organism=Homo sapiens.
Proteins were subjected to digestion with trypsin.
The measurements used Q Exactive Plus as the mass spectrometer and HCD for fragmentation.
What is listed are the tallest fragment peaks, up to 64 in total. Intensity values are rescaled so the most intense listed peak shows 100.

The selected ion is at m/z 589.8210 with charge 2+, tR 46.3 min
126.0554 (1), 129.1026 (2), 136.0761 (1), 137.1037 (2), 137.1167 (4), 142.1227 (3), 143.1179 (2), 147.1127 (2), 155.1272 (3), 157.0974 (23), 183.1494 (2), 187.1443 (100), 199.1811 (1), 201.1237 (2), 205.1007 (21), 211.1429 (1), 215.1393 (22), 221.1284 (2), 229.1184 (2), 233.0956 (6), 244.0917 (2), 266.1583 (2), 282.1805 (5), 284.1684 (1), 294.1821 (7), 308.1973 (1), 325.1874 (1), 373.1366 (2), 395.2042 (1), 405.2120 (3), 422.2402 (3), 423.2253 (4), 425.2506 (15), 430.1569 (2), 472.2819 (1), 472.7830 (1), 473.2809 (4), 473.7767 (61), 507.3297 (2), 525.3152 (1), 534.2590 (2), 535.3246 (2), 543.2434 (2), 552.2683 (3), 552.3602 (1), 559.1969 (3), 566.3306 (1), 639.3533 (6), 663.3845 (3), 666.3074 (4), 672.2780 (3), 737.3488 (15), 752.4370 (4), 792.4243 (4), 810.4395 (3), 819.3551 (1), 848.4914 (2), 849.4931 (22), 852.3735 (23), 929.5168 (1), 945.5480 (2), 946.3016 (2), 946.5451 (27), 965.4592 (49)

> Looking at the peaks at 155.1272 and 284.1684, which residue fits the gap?
A gap of 129.0412 fits glutamate (E), residue mass 129.0426.

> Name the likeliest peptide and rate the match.
  TMPPINLQEK[+8.0142]	high, 99%

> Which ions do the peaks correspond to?
137.1167 [y1-H2O], 155.1272 [y1], 205.1007 [a2], 233.0956 [b2], 266.1583 [y2-H2O], 284.1684 [y2], 308.1973 [int. PPI], 325.1874 [int. PIN], 395.2042 [y3-NH3], 422.2402 [int. PPIN], 425.2506 [y7^2+], 473.7767 [y8^2+], 525.3152 [y4], 535.3246 [int. PPINL], 566.3306 [int. PINLQ], 639.3533 [y5], 663.3845 [int. PPINLQ], 752.4370 [y6], 849.4931 [y7], 929.5168 [y8-NH3], 946.5451 [y8]

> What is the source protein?
Enhancer of mRNA-decapping protein 4 (EDC4, Q6P2E9), residues 68 to 77.